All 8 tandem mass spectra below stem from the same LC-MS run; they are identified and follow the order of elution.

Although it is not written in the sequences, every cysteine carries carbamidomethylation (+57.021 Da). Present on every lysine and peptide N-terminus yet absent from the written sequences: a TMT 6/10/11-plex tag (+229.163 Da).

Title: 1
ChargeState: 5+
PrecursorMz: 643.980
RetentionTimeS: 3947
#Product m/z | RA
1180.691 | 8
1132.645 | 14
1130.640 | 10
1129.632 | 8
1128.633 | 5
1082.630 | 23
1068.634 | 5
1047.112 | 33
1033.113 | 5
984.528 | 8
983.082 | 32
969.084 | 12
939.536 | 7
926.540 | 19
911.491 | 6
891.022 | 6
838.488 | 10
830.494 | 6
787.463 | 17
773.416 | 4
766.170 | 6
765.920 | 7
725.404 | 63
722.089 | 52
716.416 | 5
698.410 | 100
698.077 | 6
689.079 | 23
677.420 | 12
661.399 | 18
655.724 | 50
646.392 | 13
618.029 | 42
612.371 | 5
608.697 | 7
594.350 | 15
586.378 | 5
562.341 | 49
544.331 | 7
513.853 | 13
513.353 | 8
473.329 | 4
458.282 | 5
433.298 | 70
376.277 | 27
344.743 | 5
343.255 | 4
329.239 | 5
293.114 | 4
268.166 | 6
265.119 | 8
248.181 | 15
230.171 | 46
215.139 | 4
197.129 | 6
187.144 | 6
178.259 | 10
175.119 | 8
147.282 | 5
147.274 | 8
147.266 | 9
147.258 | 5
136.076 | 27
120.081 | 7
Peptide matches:
1) TKPVTGNLRPEEALQALTIYEGK (99%)
Bond coverage: 12 of 22 | Observed mass: 3214.864 Da
Assigned peaks: y(1) +K = 376.28; y(2) +G = 433.30; y(3) +E = 562.34; y(4) +Y = 725.40; y(5) +I = 838.49; y(6) +T = 939.54; b(2)^2 +TK = 344.74; b(12)^2 = 891.02; b(12)^3 = 594.35; b(13)^2 +A = 926.54; b(13)^3 = 618.03; b(14)^2 +L = 983.08; b(14)^3 = 655.72; b(15)^2 +Q = 1047.11; b(15)^3 = 698.41; b(16)^2 +A = 1082.63; b(16)^3 = 722.09; y(3)-18 = 544.33; b(18)-18^2 = 1180.69; internal LT-28 = 187.14; internal PV = 197.13; internal LT = 215.14; internal YE-28 = 265.12; internal YE = 293.11; imm Y = 136.08; cleaved tag = 230.17

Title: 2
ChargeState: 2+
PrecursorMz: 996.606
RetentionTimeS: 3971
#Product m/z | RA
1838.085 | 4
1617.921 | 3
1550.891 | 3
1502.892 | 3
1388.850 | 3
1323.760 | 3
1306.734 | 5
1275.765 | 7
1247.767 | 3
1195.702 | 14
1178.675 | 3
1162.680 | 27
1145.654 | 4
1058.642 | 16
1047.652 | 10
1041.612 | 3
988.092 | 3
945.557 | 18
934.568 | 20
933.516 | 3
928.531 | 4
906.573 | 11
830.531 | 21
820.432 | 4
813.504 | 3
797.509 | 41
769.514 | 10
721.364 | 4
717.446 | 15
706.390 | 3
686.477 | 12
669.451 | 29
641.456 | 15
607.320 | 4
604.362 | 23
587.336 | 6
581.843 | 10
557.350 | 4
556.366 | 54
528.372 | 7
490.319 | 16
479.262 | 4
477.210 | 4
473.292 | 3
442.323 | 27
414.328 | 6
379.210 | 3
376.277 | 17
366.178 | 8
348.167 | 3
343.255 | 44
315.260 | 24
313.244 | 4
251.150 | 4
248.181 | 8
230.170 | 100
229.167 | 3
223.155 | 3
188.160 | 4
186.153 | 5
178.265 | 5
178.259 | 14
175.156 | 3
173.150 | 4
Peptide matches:
1) LVNLQHLDLLNNK (99%)
Bond coverage: 12 of 12 | Observed mass: 1991.197 Da
Assigned peaks: y(1) +K = 376.28; y(2) +N = 490.32; y(3) +N = 604.36; y(4) +L = 717.45; y(5) +L = 830.53; y(6) +D = 945.56; y(7) +L = 1058.64; y(8) +H = 1195.70; y(9) +Q = 1323.76; y(11) +NL = 1550.89; b(1) +L = 343.26; b(2) +V = 442.32; b(3) +N = 556.37; b(4) +L = 669.45; b(5) +Q = 797.51; b(6) +H = 934.57; b(7) +L = 1047.65; b(8) +D = 1162.68; b(8)^2 = 581.84; b(9) +L = 1275.77; b(10) +L = 1388.85; b(11) +N = 1502.89; y(2)-17 = 473.29; y(3)-17 = 587.34; y(5)-17 = 813.50; y(6)-17 = 928.53; y(7)-17 = 1041.61; y(8)-17 = 1178.68; y(9)-17 = 1306.73; b(8)-17 = 1145.65; a(1) = 315.26; a(2) = 414.33; a(3) = 528.37; a(4) = 641.46; a(5) = 769.51; a(6) = 906.57; a(9) = 1247.77; p-17^2 = 988.09; internal HL-28 = 223.16; internal HL = 251.15; internal HLD = 366.18; internal LQH = 379.21; internal HLDL = 479.26; cleaved tag = 230.17

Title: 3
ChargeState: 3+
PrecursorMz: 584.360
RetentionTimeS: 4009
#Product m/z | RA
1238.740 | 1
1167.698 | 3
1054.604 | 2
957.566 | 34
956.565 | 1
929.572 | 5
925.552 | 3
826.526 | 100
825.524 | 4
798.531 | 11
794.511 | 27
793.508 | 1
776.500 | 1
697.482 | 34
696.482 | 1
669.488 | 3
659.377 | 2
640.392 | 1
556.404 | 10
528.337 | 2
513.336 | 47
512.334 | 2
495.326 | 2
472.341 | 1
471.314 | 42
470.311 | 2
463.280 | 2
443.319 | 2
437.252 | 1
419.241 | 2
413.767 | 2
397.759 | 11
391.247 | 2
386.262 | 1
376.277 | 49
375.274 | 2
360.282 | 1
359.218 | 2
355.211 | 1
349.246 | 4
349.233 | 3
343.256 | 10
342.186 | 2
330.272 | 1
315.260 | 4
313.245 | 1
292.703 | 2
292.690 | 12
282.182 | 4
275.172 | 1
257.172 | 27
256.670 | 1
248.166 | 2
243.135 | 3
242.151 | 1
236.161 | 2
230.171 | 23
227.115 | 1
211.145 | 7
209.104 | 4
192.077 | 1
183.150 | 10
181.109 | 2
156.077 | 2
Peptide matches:
1) LQILEMPLAHK (99%)
Bond coverage: 9 of 10 | Observed mass: 1750.058 Da
Assigned peaks: y(1) +K = 376.28; y(2) +H = 513.34; y(2)^2 = 257.17; y(3)^2 +A = 292.69; y(4)^2 +L = 349.23; y(5) +P = 794.51; y(5)^2 = 397.76; y(6) +M = 925.55; y(6)^2 = 463.28; b(1) +L = 343.26; b(2) +Q = 471.31; b(4) +IL = 697.48; b(5) +E = 826.53; b(6) +M = 957.57; b(8) +PL = 1167.70; b(9) +A = 1238.74; y(2)-18 = 495.33; a(1) = 315.26; a(2) = 443.32; a(3) = 556.40; a(4) = 669.49; a(5) = 798.53; a(6) = 929.57; internal AH-28 = 181.11; internal PL-28 = 183.15; internal AH = 209.10; internal PL = 211.15; internal QI = 242.15; internal LE = 243.14; internal PLA = 282.18; internal MPL = 342.19; internal PLAH = 419.24; cleaved tag = 230.17

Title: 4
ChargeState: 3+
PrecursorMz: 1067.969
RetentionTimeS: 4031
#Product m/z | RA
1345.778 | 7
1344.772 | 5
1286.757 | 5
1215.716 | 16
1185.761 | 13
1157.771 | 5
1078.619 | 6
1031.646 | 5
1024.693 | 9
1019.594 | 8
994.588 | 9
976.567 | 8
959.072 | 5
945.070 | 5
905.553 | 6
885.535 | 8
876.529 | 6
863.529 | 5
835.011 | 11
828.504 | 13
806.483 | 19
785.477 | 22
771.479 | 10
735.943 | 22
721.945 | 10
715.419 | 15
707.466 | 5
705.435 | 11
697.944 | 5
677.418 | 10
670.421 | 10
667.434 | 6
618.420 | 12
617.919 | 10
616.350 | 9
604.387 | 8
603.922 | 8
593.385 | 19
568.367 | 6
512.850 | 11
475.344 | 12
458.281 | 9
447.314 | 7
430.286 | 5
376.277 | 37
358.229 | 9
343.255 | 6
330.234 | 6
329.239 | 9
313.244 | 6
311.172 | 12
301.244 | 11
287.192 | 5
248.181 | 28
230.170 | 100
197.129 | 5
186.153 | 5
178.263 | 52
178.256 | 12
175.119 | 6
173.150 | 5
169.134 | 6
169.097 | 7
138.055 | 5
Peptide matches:
1) GAPLVKPLPVNPTDPAVTGPDIFAK (90%)
Bond coverage: 11 of 24 | Observed mass: 3200.885 Da
Assigned peaks: y(1) +K = 376.28; y(2) +A = 447.31; y(4) +IF = 707.47; y(7) +GPD = 976.57; y(11) = 1344.77; b(1) +G = 287.19; b(2) +A = 358.23; b(4) +PL = 568.37; b(5) +V = 667.43; b(6) +K = 1024.69; b(6)^2 = 512.85; b(8)^2 +PL = 617.92; y(2)-17 = 430.29; a(2) = 330.23; cleaved tag = 230.17; b(8)^2+i = 618.42; y(11)+i = 1345.78
Likely interfering peptide: VETGVLKPGMVVTFAPVNVTTEVK/3 at m/z 1068.30, with b(2) = 458.28; y(2) = 475.34; y(3) = 604.39; b(4) = 616.35; y(4) = 705.44; b(5) = 715.42; y(5) = 806.48; b(6) = 828.50; y(6) = 905.55; y(7) = 1019.59; b(7) = 1185.76; y(9) = 1215.72; y(10) = 1286.76

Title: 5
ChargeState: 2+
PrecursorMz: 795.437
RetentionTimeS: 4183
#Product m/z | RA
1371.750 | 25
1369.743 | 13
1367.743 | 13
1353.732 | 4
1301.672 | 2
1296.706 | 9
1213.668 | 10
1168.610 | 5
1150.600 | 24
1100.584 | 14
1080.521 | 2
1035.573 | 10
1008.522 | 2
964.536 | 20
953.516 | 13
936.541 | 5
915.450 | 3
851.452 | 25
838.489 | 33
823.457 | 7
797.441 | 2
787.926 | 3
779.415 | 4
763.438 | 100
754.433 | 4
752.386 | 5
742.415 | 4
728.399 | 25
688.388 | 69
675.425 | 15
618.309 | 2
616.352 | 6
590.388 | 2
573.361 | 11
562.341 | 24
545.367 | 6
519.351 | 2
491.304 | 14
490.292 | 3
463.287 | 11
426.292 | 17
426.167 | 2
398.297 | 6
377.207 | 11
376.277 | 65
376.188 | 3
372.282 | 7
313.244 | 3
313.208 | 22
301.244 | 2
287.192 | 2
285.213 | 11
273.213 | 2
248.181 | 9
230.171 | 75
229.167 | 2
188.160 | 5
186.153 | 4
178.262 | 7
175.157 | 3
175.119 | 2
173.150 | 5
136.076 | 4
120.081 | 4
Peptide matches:
1) M[Oxidation]LFDYLADK (99%)
Bond coverage: 8 of 8 | Observed mass: 1588.859 Da
Assigned peaks: y(1) +K = 376.28; y(2) +D = 491.30; y(3) +A = 562.34; y(4) +L = 675.43; y(5) +Y = 838.49; y(6) +D = 953.52; y(7) +F = 1100.58; y(8) +L = 1213.67; b(1) +M[Oxidation] = 377.21; b(2) +L = 490.29; b(4) +FD = 752.39; b(5) +Y = 915.45; b(2)-64 = 426.29; b(3)-64 = 573.36; b(4)-64 = 688.39; b(5)-64 = 851.45; b(6)-64 = 964.54; b(7)-64 = 1035.57; b(8)-64 = 1150.60; p-64^2 = 763.44; internal LFD = 376.19; internal FDY = 426.17; imm F = 120.08; imm Y = 136.08; cleaved tag = 230.17

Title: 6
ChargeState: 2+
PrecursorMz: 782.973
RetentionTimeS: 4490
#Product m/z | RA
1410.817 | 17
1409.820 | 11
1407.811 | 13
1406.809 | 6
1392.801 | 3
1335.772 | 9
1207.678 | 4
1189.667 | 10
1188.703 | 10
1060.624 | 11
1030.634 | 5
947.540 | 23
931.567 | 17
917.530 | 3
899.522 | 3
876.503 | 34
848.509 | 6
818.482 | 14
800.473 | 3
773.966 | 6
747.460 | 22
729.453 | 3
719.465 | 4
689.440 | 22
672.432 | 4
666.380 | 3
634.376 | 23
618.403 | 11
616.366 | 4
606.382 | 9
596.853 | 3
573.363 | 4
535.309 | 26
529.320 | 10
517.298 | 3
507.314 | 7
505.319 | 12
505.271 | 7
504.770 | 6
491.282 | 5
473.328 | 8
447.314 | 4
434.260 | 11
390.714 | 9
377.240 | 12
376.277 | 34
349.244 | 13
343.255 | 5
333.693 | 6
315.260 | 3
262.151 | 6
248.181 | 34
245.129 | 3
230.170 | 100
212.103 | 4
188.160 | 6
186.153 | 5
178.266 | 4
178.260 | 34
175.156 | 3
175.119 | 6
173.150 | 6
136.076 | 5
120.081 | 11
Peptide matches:
1) FGTVLEALEK (99%)
Bond coverage: 9 of 9 | Observed mass: 1563.931 Da
Assigned peaks: y(1) +K = 376.28; y(2) +E = 505.32; y(3) +L = 618.40; y(4) +A = 689.44; y(5) +E = 818.48; y(6) +L = 931.57; y(7) +V = 1030.63; y(9) +GT = 1188.70; b(1) +F = 377.24; b(2) +G = 434.26; b(3) +T = 535.31; b(4) +V = 634.38; b(5) +L = 747.46; b(6) +E = 876.50; b(7) +A = 947.54; b(8) +L = 1060.62; b(9) +E = 1189.67; y(5)-18 = 800.47; b(3)-18 = 517.30; b(4)-18 = 616.37; b(5)-18 = 729.45; a(1) = 349.24; a(3) = 507.31; a(4) = 606.38; a(5) = 719.47; a(6) = 848.51; p-18^2 = 773.97; imm F = 120.08; cleaved tag = 230.17

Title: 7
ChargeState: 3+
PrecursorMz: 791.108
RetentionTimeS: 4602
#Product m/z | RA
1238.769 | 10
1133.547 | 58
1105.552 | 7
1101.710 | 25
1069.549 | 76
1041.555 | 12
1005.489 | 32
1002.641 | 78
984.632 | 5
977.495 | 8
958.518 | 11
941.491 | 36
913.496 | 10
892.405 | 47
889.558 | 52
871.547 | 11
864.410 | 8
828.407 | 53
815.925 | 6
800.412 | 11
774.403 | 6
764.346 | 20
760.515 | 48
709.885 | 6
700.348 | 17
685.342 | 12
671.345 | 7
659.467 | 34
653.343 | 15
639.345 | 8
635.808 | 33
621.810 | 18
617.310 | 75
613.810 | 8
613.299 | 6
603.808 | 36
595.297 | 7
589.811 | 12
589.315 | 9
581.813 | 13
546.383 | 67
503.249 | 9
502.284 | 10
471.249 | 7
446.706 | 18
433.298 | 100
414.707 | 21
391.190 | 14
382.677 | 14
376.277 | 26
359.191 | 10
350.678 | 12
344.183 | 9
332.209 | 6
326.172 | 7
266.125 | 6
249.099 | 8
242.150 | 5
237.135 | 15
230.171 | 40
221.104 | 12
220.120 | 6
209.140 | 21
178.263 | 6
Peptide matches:
1) GTNDM[Oxidation]QLQHVIETLIGK (99%)
Bond coverage: 14 of 16 | Observed mass: 2370.302 Da
Assigned peaks: y(1) +K = 376.28; y(2) +G = 433.30; y(3) +I = 546.38; y(4) +L = 659.47; y(5) +T = 760.52; y(6) +E = 889.56; y(7) +I = 1002.64; y(8) +V = 1101.71; y(9) +H = 1238.77; b(3) +GTN = 502.28; b(4) +D = 617.31; b(5) +M[Oxidation] = 764.35; b(6) +Q = 892.41; b(7) +L = 1005.49; b(8) +Q = 1133.55; b(9)^2 +H = 635.81; b(10)^2 +V = 685.34; y(6)-18 = 871.55; y(7)-18 = 984.63; b(5)-64 = 700.35; b(6)-64 = 828.41; b(7)-64 = 941.49; b(8)-64 = 1069.55; a(4) = 589.32; a(6) = 864.41; a(7) = 977.50; a(8) = 1105.55; internal HV-28 = 209.14; internal HV = 237.14; internal QL = 242.15; internal QH = 266.13; internal IET-18 = 326.17; internal IET = 344.18; cleaved tag = 230.17

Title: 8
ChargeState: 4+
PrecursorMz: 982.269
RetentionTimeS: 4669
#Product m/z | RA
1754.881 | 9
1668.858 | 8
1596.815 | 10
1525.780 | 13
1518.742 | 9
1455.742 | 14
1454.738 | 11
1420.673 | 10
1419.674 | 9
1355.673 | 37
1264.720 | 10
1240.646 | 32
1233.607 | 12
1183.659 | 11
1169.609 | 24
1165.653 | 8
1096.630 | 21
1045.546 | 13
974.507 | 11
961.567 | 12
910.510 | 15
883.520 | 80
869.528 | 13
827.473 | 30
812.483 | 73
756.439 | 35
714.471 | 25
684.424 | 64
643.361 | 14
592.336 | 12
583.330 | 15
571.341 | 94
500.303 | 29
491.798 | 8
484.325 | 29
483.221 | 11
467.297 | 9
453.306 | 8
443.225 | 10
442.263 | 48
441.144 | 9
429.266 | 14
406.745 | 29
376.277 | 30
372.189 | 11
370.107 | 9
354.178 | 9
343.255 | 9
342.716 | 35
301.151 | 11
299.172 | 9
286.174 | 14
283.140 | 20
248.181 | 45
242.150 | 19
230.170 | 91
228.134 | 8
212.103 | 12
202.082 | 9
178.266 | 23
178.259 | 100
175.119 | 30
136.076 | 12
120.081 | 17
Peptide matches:
1) AQAALQAVNSVQSGNLALAASAAAVDAGMAM[Oxidation]AGQSPVLR (90%)
Bond coverage: 17 of 38 | Observed mass: 3925.047 Da
Assigned peaks: y(1) +R = 175.12; y(4) +PVL = 484.33; y(7) +GQS = 756.44; y(8) +A = 827.47; y(9) +M[Oxidation] = 974.51; y(10) +A = 1045.55; y(12) +GM = 1233.61; y(14) +DA = 1419.67; y(15) +V = 1518.74; b(2) +AQ = 429.27; b(3) +A = 500.30; b(4) +A = 571.34; b(5) +L = 684.42; b(6) +Q = 812.48; b(7) +A = 883.52; b(9) +VN = 1096.63; b(10) +S = 1183.66; y(4)-17 = 467.30; y(9)-64 = 910.51; y(12)-64 = 1169.61; y(13)-64 = 1240.65; y(14)-64 = 1355.67; y(15)-64 = 1454.74; y(16)-64 = 1525.78; y(17)-64 = 1596.82; y(19)-64 = 1754.88; b(10)-18 = 1165.65; b(11)-18 = 1264.72; internal NS = 202.08; internal VQ = 228.13; internal LQ = 242.15; internal VNS-18 = 283.14; internal QAV = 299.17; internal VNS = 301.15; internal AVNS = 372.19; cleaved tag = 230.17; y(14)+i = 1420.67; y(15)-64+i = 1455.74

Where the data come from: The biological source of the sample is Cricetulus griseus. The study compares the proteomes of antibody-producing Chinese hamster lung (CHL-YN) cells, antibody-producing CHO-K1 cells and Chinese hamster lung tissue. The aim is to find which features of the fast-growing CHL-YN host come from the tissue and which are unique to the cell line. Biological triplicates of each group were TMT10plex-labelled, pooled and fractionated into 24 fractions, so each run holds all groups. Recorded for this sample: tmt channels: CHO-K1-IgG cells, CHL-YN-IgG cells, lung tissue (triplicates); fraction: 24. Proteins were cut into peptides with trypsin. The fragmentation method was HCD, and the measurements were made on Orbitrap Fusion Lumos.